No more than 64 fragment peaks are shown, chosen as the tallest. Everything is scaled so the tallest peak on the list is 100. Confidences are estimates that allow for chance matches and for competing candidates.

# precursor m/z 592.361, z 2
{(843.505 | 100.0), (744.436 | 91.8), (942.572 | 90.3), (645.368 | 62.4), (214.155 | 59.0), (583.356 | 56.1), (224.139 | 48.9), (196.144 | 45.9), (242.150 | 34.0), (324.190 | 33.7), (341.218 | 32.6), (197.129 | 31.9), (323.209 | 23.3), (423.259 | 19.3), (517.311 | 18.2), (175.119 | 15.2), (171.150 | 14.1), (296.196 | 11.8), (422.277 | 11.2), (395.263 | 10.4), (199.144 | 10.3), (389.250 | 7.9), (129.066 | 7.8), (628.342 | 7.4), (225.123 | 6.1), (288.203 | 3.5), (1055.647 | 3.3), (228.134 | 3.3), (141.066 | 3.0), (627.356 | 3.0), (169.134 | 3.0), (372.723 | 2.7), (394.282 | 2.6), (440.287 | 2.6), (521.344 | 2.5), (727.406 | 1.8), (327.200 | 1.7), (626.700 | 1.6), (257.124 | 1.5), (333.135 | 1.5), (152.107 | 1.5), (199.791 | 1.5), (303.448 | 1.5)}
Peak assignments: 175.119 = y(1); 288.203 = y(2); 389.250 = y(3); 517.311 = y(4); 645.368 = y(5); 744.436 = y(6); 372.723 = y(6)++; 843.505 = y(7); 942.572 = y(8); 1055.647 = y(9); 242.150 = b(2); 341.218 = b(3); 440.287 = b(4); 627.356 = y(5)-H2O; 628.342 = y(5)-NH3; 727.406 = y(6)-NH3; 224.139 = b(2)-H2O; 225.123 = b(2)-NH3; 323.209 = b(3)-H2O; 324.190 = b(3)-NH3; 422.277 = b(4)-H2O; 423.259 = b(4)-NH3; 521.344 = b(5)-H2O; 214.155 = a(2); 583.356 = p-H2O++; 171.150 = int. VV-CO; 199.144 = int. VV; 228.134 = int. VQ; 257.124 = int. QQ
First choice: QLVVVQQTLR (0.99)
Mods: none
Formula: C52H94N16O15
Explained intensity: 86%
Bond coverage: 9 of 9
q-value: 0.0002
Taxon: Bos taurus
Order not fixed by the main ion series: none

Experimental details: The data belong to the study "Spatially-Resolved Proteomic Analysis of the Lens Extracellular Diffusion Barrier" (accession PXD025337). Organism of origin: Bos taurus. Sample details: material: lens cortex (laser capture microdissected). The protease used was trypsin. Spectra were acquired by HCD fragmentation; the instrument was Q Exactive Plus.